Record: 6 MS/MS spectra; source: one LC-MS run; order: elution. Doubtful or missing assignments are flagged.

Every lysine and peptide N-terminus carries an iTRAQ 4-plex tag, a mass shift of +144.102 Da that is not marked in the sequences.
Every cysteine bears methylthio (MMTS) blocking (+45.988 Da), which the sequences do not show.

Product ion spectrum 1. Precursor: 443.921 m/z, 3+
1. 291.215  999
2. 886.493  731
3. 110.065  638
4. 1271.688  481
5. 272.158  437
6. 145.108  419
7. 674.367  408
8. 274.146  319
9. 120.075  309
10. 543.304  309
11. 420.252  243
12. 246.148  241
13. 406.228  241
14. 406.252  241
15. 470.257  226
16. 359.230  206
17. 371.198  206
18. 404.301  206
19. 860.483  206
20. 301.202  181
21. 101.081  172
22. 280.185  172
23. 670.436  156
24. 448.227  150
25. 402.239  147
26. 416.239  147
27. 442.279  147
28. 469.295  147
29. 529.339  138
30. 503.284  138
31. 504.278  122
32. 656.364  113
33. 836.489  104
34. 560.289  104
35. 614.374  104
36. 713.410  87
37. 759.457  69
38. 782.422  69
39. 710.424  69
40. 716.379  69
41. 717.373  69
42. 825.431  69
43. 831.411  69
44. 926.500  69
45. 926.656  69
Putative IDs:
1. EPVFGLHDK 0.80
Measured neutral mass: 1328.741 Da
Peaks accounted for:
291.215	y1
272.158	y3²⁺
674.367	b5
543.304	y3
406.252	y2
371.198	b2
860.483	y6
442.279	a3
656.364	b5-H2O
713.410	y5

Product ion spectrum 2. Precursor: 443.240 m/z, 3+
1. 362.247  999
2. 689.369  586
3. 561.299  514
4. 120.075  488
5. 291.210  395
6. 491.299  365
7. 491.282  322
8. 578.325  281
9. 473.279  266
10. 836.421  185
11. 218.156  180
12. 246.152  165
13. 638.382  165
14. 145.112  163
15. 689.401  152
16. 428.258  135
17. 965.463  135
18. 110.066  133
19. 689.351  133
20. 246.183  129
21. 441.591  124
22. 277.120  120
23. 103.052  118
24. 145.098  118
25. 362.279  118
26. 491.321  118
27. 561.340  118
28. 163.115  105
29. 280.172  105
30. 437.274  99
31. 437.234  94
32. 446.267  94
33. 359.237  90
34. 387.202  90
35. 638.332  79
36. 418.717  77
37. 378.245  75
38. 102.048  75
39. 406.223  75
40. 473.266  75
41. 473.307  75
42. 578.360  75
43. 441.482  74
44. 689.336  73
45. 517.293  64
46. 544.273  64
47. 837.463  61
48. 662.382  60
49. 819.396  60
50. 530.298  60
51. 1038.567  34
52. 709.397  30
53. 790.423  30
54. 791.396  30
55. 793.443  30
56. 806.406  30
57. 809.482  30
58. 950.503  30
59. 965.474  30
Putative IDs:
1. TLSDQFEAK via the M+1 peak 0.90
Monoisotopic mass: 1325.7071 Da | Bond coverage: 7 of 8 | Measured neutral mass: 1326.698 Da (M+1 peak)
Peaks accounted for:
362.247	y2
561.299	b4
291.210	y1
491.299	y3
473.279	y3-H2O
836.421	b6
246.152	y3²⁺
428.258	b3-H2O
689.351	b5
437.234	precursor-NH3³⁺
446.267	b3
359.237	b2
819.396	b6-NH3
965.474	b7

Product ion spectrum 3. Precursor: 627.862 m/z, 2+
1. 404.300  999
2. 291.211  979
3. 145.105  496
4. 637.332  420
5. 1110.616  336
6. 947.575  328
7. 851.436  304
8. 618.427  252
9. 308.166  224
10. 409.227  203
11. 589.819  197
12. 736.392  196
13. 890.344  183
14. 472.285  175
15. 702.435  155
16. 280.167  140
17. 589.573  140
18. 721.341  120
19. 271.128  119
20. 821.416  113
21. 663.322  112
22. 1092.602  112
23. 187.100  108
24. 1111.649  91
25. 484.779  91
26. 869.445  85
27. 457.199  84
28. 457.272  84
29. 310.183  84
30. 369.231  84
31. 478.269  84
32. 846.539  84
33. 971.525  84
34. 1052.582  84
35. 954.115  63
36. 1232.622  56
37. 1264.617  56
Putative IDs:
1. YTLDVDLK 0.70
Measured neutral mass: 1253.709 Da
Peaks accounted for:
404.300	y2
291.211	y1
637.332	b4
851.436	b6
409.227	b2
736.392	b5

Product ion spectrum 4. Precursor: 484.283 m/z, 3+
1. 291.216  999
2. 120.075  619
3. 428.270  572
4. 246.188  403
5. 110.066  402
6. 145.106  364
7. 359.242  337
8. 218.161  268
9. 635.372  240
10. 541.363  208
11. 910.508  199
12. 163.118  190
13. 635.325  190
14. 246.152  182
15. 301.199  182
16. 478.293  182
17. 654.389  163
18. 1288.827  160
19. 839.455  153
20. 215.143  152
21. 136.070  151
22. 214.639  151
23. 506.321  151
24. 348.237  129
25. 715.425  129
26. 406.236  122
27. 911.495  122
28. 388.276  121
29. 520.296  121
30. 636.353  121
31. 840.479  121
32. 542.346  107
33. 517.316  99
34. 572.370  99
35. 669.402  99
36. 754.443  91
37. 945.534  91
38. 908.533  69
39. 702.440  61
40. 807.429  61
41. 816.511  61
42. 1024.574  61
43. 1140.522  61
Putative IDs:
1. TLFEFGALHK 0.75
Measured neutral mass: 1449.827 Da
Peaks accounted for:
291.216	y1
428.270	y2
359.242	b2
218.161	a1
541.363	y3
839.455	b6
214.639	y2²⁺
945.534	y7

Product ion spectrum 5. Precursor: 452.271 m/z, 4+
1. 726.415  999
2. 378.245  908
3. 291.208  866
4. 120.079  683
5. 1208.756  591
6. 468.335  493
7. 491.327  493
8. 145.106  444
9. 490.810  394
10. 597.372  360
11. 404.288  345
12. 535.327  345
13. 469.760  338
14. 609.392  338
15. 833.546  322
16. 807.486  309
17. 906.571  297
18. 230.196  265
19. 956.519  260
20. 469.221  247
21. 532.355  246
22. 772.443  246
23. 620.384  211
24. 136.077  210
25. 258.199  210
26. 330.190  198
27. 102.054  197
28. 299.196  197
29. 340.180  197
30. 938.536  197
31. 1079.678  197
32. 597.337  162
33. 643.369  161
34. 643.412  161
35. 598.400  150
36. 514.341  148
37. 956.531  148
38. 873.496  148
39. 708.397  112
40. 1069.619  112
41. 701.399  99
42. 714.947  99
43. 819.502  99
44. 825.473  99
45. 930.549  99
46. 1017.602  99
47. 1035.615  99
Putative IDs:
1. HTILYTTLVELSK 0.95
Monoisotopic mass: 1805.0542 Da | Bond coverage: 6 of 12 | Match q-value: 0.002 | Measured neutral mass: 1805.055 Da
Peaks accounted for:
378.245	y2
491.327	y3
609.392	b4
772.443	b5
620.384	y4
136.077	imm(Y)
102.054	imm(E)
956.531	b7-H2O
873.496	b6
1069.619	b8-H2O
1017.602	y8-NH3

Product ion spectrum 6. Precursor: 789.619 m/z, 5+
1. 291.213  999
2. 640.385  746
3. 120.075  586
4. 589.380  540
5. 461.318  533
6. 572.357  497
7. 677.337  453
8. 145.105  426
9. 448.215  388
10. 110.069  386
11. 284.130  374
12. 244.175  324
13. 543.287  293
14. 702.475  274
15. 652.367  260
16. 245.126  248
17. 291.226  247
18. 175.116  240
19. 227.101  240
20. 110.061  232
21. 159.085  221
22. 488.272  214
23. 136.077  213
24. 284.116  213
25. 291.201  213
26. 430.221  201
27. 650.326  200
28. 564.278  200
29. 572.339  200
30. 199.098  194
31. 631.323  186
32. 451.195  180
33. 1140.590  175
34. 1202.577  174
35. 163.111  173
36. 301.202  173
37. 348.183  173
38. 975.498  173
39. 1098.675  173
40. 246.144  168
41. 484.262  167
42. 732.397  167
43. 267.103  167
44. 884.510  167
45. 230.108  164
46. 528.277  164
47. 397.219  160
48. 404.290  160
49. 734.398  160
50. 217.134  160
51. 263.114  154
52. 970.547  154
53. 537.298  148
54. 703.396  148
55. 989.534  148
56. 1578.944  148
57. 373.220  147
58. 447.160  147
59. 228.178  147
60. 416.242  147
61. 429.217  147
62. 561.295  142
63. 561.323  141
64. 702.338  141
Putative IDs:
1. VLPADPFVINHPDEHLVSVEGWYSPEGIIQGIK 0.90
Monoisotopic mass: 3943.0764 Da | Bond coverage: 9 of 32 | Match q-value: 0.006 | Measured neutral mass: 3943.059 Da
Peaks accounted for:
291.213	y1
640.385	b5
589.380	y4
461.318	y3
572.357	y4-NH3
110.069	imm(H)
244.175	b1
702.475	y5
136.077	imm(Y)
1140.590	y29³⁺
1098.675	y9
884.510	b7

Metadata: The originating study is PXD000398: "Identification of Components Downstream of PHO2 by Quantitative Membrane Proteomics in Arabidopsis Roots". organism=Arabidopsis thaliana. The study searched for proteins downstream of the ubiquitin-conjugating enzyme PHO2 in Arabidopsis roots. It used iTRAQ-labelled quantitative membrane proteomics, comparing wild type and the pho2 mutant under two phosphate growth conditions, with SCX-fractionated replicate sets. Root membrane proteins were digested with trypsin, labelled with iTRAQ 4-plex and fractionated by SCX. LC-MS/MS ran on a Waters Q-TOF Premier (replicate 1) or an AB SCIEX TripleTOF 5600 (replicates 2 and 3). The sample: material: root; fraction: SCX fraction 48. The proteins underwent trypsin digestion. Acquisition instrument: TripleTOF 5600.